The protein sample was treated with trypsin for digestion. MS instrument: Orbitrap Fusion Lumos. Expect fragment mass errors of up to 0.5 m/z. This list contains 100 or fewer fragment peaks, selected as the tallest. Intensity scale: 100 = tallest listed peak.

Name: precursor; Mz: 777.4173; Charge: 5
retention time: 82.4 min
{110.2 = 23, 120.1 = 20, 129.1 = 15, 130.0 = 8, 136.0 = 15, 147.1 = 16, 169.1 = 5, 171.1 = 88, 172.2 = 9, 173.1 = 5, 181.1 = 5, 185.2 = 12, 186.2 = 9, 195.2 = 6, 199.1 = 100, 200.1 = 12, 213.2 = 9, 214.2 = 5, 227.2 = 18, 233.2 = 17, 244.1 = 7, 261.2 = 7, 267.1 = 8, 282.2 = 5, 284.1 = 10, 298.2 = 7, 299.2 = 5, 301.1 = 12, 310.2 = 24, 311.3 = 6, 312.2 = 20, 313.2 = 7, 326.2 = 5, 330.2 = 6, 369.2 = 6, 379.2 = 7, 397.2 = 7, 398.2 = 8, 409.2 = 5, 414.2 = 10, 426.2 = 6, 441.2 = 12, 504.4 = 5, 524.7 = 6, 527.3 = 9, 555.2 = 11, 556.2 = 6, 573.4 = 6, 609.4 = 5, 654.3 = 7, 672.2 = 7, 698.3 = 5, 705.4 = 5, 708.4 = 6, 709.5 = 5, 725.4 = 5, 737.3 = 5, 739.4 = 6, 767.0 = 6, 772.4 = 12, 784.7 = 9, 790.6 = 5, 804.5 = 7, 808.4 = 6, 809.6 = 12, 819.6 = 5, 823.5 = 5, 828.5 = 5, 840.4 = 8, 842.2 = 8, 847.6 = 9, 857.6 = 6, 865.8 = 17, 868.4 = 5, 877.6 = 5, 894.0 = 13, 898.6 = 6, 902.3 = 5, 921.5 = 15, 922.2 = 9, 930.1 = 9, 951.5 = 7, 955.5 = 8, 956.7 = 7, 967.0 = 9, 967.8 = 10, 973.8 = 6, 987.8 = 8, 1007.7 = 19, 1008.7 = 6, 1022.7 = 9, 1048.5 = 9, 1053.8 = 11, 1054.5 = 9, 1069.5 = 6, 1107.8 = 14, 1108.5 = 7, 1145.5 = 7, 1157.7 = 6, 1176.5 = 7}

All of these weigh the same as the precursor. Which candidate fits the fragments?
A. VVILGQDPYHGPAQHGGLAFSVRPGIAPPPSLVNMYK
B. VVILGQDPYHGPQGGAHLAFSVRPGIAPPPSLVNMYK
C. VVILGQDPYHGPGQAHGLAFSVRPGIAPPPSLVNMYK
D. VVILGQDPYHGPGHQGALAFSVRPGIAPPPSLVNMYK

Select C (VVILGQDPYHGPGQAHGLAFSVRPGIAPPPSLVNMYK). The matched b and y ions number 21 for A, 21 for B, 24 for C and 21 for D.

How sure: 0.99
Ions assigned:
147.1,y1
310.2,y2
441.2,y3
555.2,y4
654.3,y5
951.5,y8
1048.5,y9
1022.7,y19(2+)
1107.8,y21(2+)
784.7,y22(3+)
921.5,y27(3+)
967.0,y28(3+)
1053.8,y30(3+)
199.1,b2
312.2,b3
725.4,b7
129.1,y1-H2O
181.1,b2-H2O
708.4,b7-NH3
804.5,b8-H2O
171.1,a2
284.1,a3
110.2,Imm-H
120.1,Imm-F
136.0,Imm-Y